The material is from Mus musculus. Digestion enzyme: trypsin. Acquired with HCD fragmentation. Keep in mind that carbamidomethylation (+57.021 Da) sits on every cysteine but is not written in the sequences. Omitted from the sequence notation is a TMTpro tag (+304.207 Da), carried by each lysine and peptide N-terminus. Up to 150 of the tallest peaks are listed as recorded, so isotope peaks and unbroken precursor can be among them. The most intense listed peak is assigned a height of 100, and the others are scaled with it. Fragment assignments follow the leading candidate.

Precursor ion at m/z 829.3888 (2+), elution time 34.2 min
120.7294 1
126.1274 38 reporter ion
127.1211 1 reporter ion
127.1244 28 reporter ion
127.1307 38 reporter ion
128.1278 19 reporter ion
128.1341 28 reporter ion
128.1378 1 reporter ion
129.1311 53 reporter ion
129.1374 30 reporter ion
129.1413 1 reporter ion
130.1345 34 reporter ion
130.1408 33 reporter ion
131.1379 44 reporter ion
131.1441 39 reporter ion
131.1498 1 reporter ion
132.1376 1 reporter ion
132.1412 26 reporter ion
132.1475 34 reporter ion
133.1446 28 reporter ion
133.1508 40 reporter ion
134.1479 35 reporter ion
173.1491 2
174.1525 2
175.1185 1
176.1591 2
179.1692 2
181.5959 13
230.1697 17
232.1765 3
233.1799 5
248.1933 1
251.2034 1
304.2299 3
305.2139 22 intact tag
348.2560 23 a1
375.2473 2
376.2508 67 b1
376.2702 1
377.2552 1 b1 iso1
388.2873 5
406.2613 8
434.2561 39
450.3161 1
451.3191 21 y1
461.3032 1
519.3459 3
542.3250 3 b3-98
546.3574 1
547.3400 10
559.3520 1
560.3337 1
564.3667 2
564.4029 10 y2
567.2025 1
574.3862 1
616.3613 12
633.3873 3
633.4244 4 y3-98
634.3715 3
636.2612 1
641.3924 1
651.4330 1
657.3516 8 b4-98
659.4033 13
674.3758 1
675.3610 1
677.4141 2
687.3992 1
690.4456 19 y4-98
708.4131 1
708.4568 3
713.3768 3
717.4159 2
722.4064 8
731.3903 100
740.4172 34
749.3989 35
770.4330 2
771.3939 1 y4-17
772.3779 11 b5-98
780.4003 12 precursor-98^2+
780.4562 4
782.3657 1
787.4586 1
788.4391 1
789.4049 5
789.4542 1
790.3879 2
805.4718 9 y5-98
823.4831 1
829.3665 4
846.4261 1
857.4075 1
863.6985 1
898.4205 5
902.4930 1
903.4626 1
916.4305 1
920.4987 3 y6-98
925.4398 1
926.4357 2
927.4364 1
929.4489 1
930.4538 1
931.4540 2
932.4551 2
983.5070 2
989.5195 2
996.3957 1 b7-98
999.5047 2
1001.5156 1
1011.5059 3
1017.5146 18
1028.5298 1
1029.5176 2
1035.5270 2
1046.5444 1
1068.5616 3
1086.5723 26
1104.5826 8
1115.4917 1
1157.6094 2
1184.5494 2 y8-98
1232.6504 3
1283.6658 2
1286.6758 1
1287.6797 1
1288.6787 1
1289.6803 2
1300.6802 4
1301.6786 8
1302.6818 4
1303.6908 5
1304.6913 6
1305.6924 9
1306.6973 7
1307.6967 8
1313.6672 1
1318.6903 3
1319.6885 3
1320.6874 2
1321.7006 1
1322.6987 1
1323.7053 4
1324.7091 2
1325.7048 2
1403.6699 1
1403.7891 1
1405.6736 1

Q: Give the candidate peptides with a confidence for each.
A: APS(ph)DDGS(ph)LK (0.99)